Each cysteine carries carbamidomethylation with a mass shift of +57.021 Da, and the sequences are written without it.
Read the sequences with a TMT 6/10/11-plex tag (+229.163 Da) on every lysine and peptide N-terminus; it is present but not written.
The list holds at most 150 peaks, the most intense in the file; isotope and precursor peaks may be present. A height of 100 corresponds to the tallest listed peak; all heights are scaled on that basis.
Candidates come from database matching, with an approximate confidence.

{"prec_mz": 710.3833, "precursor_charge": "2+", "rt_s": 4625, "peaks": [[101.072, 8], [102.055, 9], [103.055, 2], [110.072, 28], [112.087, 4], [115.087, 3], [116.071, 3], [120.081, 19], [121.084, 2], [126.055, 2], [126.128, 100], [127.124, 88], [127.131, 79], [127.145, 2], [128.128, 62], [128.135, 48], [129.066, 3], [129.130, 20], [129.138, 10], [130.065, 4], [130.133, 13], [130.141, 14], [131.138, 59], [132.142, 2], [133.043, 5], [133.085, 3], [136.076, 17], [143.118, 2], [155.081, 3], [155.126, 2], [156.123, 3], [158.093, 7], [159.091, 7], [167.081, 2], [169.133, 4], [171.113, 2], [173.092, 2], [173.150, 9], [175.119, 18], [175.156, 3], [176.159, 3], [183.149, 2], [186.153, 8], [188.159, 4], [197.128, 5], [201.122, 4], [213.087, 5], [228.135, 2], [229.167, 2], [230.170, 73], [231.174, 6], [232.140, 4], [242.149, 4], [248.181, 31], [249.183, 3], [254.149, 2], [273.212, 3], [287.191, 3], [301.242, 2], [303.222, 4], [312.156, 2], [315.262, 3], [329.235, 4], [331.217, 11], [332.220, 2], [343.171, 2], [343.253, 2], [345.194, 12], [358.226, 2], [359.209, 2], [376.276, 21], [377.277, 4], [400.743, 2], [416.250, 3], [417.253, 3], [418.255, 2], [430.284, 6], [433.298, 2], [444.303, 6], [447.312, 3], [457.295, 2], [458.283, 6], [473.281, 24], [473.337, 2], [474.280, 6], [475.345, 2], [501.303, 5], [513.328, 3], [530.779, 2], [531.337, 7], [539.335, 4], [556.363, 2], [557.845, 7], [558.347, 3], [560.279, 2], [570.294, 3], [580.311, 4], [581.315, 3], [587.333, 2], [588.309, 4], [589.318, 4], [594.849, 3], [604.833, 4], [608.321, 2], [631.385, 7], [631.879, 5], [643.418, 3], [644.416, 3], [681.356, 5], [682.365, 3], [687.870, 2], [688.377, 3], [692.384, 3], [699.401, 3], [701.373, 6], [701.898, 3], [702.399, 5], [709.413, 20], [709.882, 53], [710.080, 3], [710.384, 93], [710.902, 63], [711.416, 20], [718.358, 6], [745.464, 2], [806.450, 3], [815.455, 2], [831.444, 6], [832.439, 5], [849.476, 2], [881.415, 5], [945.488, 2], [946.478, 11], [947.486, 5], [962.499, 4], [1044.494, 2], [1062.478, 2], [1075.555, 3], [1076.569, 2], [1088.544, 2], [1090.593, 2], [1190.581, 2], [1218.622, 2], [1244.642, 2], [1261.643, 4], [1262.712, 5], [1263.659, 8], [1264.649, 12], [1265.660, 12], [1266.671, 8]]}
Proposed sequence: DIMEYYK [very strong]
PTMs: only the fixed ones; Elemental formula: C60[13C]8H104N10[15N]2O18S; Precursor error: -0.1 ppm; Share of listed intensity explained: 54%; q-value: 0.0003; Observed mass: 1418.752 Da
Peak annotations:
- 102.055: imm(E)
- 126.128: reporter
- 127.124: reporter
- 127.131: reporter
- 128.128: reporter
- 128.135: reporter
- 129.130: reporter
- 129.138: reporter
- 130.133: reporter
- 130.141: reporter
- 131.138: reporter
- 132.142: reporter isotope
- 136.076: imm(Y)
- 230.170: tag ion
- 231.174: tag ion isotope
- 345.194: b1
- 376.276: y1
- 377.277: y1 isotope
- 430.284: a2
- 458.283: b2
- 539.335: y2
- 589.318: b3
- 701.373: prec-H2O²⁺
- 702.399: y3
- 710.384: prec²⁺
- 718.358: b4
- 831.444: y4
- 881.415: b5
- 962.499: y5
- 1044.494: b6
- 1075.555: y6

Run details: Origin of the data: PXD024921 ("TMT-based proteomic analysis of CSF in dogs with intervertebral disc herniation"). Sampled organism(s): Canis lupus familiaris. CSF proteins (35 µg) reduced, alkylated, acetone-precipitated, trypsin-digested, TMT 10-plex labelled with pooled internal standard (131); nano-LC on 50 cm PepMap C18, 120 min gradient, Q Exactive Plus positive DDA Top8. Sample conditions: material: cerebrospinal fluid; multiplexed groups: intervertebral disc herniation and healthy control, with pooled internal standard. The enzyme used for digestion was trypsin. Mass spectrometer used: Q Exactive Plus.